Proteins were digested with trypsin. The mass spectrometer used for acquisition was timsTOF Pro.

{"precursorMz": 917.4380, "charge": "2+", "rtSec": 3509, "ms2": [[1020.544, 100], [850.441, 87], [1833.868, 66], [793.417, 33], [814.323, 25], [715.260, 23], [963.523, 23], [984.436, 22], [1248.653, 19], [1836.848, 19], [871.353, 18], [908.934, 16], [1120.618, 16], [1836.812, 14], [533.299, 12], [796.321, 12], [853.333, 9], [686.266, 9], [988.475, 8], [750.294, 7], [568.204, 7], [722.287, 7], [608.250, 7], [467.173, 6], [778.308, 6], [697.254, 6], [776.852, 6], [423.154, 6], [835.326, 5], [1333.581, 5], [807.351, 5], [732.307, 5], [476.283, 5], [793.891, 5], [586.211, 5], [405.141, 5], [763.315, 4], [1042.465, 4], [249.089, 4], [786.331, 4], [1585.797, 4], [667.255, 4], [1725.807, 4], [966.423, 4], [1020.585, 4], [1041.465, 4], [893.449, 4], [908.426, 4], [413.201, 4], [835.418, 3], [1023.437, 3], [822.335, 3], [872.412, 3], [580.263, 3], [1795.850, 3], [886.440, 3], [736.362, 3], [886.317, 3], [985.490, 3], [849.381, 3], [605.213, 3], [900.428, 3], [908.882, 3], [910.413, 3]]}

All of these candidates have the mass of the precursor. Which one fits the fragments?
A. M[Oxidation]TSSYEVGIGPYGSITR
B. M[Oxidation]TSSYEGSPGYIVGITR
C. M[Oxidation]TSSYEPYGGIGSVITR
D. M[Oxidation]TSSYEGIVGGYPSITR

A
b and y ions matched: 16 for A, 6 for B, 6 for C and 11 for D.

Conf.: confident
Peak labels: b2 249.089 | b4-H2O 405.141 | b4 423.154 | internal SSYE 467.173 | y4 476.283 | y5 533.299 | b5-H2O 568.204 | b5 586.211 | b6-H2O 697.254 | b6 715.260 | a7 786.331 | y7 793.417 | b7-H2O 796.321 | b8-CH4SO 807.351 | b7 814.323 | y16-NH3^2+ 835.418 | y8 850.441 | b8-H2O 853.333 | b8 871.353 | precursor-H2O^2+ 908.426 | precursor-NH3^2+ 908.934 | y9 963.523 | b9-H2O 966.423 | b9 984.436 | y10 1020.544 | b10-H2O 1023.437 | b10 1041.465 | b10 isotope 1042.465 | y12 1248.653 | y15 1585.797 | precursor 1833.868